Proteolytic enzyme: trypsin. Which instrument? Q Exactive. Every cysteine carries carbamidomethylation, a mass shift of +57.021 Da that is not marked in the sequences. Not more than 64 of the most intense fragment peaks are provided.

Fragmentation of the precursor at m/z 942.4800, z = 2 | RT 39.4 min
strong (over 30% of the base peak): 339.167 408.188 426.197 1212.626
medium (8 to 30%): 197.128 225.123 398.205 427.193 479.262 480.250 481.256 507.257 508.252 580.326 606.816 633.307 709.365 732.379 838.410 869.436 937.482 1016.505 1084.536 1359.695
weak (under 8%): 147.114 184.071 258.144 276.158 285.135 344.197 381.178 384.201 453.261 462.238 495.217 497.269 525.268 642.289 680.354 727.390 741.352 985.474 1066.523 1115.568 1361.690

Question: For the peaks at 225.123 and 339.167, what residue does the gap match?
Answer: Here the gap is 114.044, a match for asparagine (N) with its residue mass of 114.043.

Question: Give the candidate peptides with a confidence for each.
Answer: [Gln->pyro-Glu]-QLNSVFPVFHVEEVEK
How sure: 99%

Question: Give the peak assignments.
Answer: {"147.114": "y_1", "197.128": "a_2", "225.123": "b_2", "258.144": "y_2-H2O", "276.158": "y_2", "285.135": "internal-FH", "339.167": "b_3", "344.197": "internal-VFP", "384.201": "internal-VFH", "398.205": "a_4", "408.188": "b_4-H2O", "426.197": "b_4", "481.256": "internal-PVFH", "495.217": "internal-HVEE", "497.269": "a_5", "507.257": "b_5-H2O", "525.268": "b_5", "580.326": "internal-PVFHV", "606.816": "y_10^2", "633.307": "y_5", "680.354": "y_11^2", "709.365": "internal-PVFHVE", "732.379": "y_6", "869.436": "y_7", "1016.505": "y_8", "1115.568": "y_9", "1212.626": "y_10", "1359.695": "y_11"}

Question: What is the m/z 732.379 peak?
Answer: The identity of the m/z 732.379 peak is y_6: the last 6 residues (VEEVEK), charge 1+.

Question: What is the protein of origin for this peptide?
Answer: NAD-specific glutamate dehydrogenase (LMXM_15_1010, E9AQA0), residues 218 to 233.

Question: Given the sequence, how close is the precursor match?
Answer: Calculated m/z 942.4805 implies an error of -0.6 ppm.